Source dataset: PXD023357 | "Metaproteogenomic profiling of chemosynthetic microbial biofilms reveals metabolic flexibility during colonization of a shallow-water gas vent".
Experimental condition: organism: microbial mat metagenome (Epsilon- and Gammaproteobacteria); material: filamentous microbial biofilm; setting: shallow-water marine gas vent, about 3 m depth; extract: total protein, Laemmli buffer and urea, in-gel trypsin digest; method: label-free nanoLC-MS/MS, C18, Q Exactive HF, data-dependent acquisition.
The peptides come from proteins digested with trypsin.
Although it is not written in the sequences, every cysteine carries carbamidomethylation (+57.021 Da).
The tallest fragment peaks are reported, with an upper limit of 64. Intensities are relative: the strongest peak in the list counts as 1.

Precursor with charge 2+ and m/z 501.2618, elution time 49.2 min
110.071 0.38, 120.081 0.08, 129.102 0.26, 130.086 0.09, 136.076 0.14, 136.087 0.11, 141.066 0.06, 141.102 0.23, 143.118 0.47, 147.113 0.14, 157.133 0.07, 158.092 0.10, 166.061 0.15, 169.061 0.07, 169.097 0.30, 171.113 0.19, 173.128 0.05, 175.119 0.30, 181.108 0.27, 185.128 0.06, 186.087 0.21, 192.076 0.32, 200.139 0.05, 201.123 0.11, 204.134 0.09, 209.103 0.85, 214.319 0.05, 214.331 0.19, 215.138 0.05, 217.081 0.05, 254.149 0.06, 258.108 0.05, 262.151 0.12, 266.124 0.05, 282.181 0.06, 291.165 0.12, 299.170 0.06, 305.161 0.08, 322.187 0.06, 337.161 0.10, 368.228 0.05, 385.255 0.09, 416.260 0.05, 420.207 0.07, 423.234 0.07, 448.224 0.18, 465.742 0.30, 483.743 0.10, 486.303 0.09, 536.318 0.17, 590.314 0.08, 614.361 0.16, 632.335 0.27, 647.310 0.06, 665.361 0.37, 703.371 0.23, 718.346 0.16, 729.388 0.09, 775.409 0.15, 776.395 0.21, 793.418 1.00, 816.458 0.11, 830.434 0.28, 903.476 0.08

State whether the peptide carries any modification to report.
No, none to report.

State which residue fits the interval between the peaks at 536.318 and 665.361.
The match is glutamate (E): gap 129.043, residue mass 129.043.

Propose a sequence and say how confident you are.
AHQELTFR (prob. 0.99)

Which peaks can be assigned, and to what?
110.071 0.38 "immonium H", 120.081 0.08 "immonium F", 129.102 0.26 "?", 130.086 0.09 "?", 136.076 0.14 "?", 136.087 0.11 "?", 141.066 0.06 "?", 141.102 0.23 "?", 143.118 0.47 "?", 147.113 0.14 "?", 157.133 0.07 "?", 158.092 0.10 "y1-NH3", 166.061 0.15 "?", 169.061 0.07 "?", 169.097 0.30 "?", 171.113 0.19 "?", 173.128 0.05 "?", 175.119 0.30 "y1", 181.108 0.27 "a2", 185.128 0.06 "?", 186.087 0.21 "?", 192.076 0.32 "?", 200.139 0.05 "?", 201.123 0.11 "?", 204.134 0.09 "?", 209.103 0.85 "b2", 214.319 0.05 "?", 214.331 0.19 "?", 215.138 0.05 "LT internal", 217.081 0.05 "?", 254.149 0.06 "?", 258.108 0.05 "QE internal", 262.151 0.12 "?", 266.124 0.05 "HQ internal", 282.181 0.06 "?", 291.165 0.12 "?", 299.170 0.06 "?", 305.161 0.08 "y2-NH3", 322.187 0.06 "y2", 337.161 0.10 "b3", 368.228 0.05 "?", 385.255 0.09 "?", 416.260 0.05 "?", 420.207 0.07 "?", 423.234 0.07 "y3", 448.224 0.18 "?", 465.742 0.30 "y7^2", 483.743 0.10 "?", 486.303 0.09 "?", 536.318 0.17 "y4", 590.314 0.08 "?", 614.361 0.16 "?", 632.335 0.27 "?", 647.310 0.06 "?", 665.361 0.37 "y5", 703.371 0.23 "?", 718.346 0.16 "?", 729.388 0.09 "?", 775.409 0.15 "y6-H2O", 776.395 0.21 "y6-NH3", 793.418 1.00 "y6", 816.458 0.11 "?", 830.434 0.28 "?", 903.476 0.08 "?"